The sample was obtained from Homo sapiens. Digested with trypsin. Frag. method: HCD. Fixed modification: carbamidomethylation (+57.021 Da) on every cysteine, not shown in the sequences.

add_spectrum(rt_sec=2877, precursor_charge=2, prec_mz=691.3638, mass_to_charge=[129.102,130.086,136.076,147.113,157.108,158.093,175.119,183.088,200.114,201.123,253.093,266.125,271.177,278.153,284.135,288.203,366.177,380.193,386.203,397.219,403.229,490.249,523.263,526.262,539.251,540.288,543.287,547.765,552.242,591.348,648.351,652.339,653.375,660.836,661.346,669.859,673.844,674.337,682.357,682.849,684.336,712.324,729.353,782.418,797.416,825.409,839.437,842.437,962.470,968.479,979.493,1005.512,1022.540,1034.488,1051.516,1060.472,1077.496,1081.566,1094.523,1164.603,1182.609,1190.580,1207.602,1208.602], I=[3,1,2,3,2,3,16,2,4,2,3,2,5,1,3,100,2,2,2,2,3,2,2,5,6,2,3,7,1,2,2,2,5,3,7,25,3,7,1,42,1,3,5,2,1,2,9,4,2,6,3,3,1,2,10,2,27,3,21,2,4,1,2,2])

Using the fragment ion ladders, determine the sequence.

The precursor sits at m/z 691.3638 with charge 2+, so the neutral mass is 1380.713 Da.

From a start of water plus a proton (19.018), the y ions read from the C-terminal end:
y1 175.119: +156.101 = R
y2 288.203: +113.084 = L/I
y3 403.229: +115.026 = D
y4 540.288: +137.059 = H
y5 653.375: +113.087 = L/I
y6 782.418: +129.043 = E
y7 839.437: +57.019 = G
y8 968.479: +129.042 = E
y9 1081.566: +113.087 = L/I
y10 1182.609: +101.043 = T
Final y -> MH+: 199.11 = a gap, perhaps A + Q

b-ion series, N-terminus onward, starting at 1.007 (a proton):
b(n) 200.114: +199.107 = a gap, perhaps A + Q
b(n) 543.287: +343.173 = a gap that this step does not resolve
b(n) 729.353: +186.066 = a gap, perhaps W, or A + D, or E + G
b(n) 842.437: +113.084 = L/I
b(n) 979.493: +137.056 = H
b(n) 1094.523: +115.030 = D
b(n) 1207.602: +113.079 = L/I
End of the b ladder to MH+ - H2O: 156.11 = R

Sequence with mass gaps: <199.107>TLEGELHDLR. I and L are not distinguished.

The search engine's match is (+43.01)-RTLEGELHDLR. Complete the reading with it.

The gap of 199.107 is (+43.01)-R, calculated 199.107.
Peptide mass: 1380.711 Da (calculated).

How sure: 0.99
Fragment matches: {"y1-18": 157.11, "y1-17": 158.09, "y1": 175.12, "b1": 200.11, "int HD": 253.09, "y2-17": 271.18, "b2-17": 284.14, "y2": 288.20, "int LHD": 366.18, "int ELH": 380.19, "y3-17": 386.20, "b3-17": 397.22, "y3": 403.23, "b8(2+)": 490.25, "y4-17": 523.26, "b4-17": 526.26, "b9-17(2+)": 539.25, "y4": 540.29, "b4": 543.29, "b9(2+)": 547.77, "y5": 653.38, "prec-18(2+)": 682.36, "prec-17(2+)": 682.85, "b6-17": 712.32, "b6": 729.35, "y6": 782.42, "b7-17": 825.41, "y7": 839.44, "b7": 842.44, "b8-17": 962.47, "y8": 968.48, "b8": 979.49, "b9-17": 1077.50, "y9": 1081.57, "b9": 1094.52, "y10-18": 1164.60, "y10": 1182.61, "b10-17": 1190.58, "b10": 1207.60, "b10 isotope": 1208.60}